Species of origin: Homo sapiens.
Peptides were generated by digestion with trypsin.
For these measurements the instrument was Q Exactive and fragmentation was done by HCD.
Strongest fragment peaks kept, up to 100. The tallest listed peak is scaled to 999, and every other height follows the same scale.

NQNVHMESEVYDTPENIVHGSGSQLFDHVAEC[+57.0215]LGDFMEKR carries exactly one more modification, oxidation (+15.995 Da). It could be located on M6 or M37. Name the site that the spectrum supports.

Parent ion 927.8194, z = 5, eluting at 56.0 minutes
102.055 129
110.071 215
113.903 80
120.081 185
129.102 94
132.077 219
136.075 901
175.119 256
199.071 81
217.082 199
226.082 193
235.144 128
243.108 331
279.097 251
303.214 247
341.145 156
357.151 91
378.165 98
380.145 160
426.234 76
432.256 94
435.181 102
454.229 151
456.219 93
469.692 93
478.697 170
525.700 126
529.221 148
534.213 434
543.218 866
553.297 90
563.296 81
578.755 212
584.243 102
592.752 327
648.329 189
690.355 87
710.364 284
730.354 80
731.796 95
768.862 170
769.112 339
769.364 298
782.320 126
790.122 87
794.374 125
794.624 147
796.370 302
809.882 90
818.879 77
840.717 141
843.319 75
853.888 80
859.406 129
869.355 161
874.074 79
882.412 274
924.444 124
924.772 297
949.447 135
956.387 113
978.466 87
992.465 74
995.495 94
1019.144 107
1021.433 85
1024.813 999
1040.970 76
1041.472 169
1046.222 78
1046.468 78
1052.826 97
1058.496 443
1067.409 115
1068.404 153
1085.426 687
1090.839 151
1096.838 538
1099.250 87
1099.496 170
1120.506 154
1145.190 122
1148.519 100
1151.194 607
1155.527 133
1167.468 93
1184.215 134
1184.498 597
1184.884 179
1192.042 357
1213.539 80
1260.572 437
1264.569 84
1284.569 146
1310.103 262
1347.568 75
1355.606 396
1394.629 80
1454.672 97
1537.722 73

The answer is M6, corresponding to NQNVHM[+15.9949]ESEVYDTPENIVHGSGSQLFDHVAEC[+57.0215]LGDFMEKR. M6, not M37, is consistent with b9^2+ at 543.218, y27^3+ at 1024.813 and b9 at 1085.426.

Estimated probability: 99%
Annotation: 102.055 = Imm-E, 110.071 = Imm-H, 120.081 = Imm-F, 136.075 = Imm-Y, 175.119 = y1, 199.071 = internal ES-H2O, 217.082 = internal ES, 226.082 = b2-NH3, 243.108 = b2, 279.097 = internal YD, 303.214 = y2, 341.145 = internal PEN, 357.151 = b3, 378.165 = internal VYD, 380.145 = internal YDT, 432.256 = y3, 435.181 = b7^2+, 454.229 = internal PENI, 456.219 = b4, 469.692 = b8-H2O^2+, 478.697 = b8^2+, 534.213 = b9-H2O^2+, 543.218 = b9^2+, 553.297 = internal PENIV, 563.296 = y4, 584.243 = b10-NH3^2+, 592.752 = b10^2+, 690.355 = internal PENIVH, 710.364 = y5, 731.796 = b12^2+, 782.320 = b13^2+, 796.370 = y13^2+, 840.717 = y22^3+, 853.888 = y14^2+, 869.355 = b7, 882.412 = y7, 949.447 = y25^3+, 956.387 = b8, 978.466 = y8-NH3, 992.465 = y26^3+, 995.495 = y8, 1021.433 = b9-CH4SO, 1024.813 = y27^3+, 1058.496 = y28^3+, 1068.404 = b9-NH3, 1085.426 = b9, 1096.838 = y29^3+, 1120.506 = b10-CH4SO, 1151.194 = y30^3+, 1155.527 = y9, 1167.468 = b10-NH3, 1184.215 = y31^3+, 1184.498 = b10, 1192.042 = y21^2+, 1260.572 = y22^2+, 1284.569 = y10, 1310.103 = y23^2+, 1347.568 = b11, 1355.606 = y11, 1454.672 = y12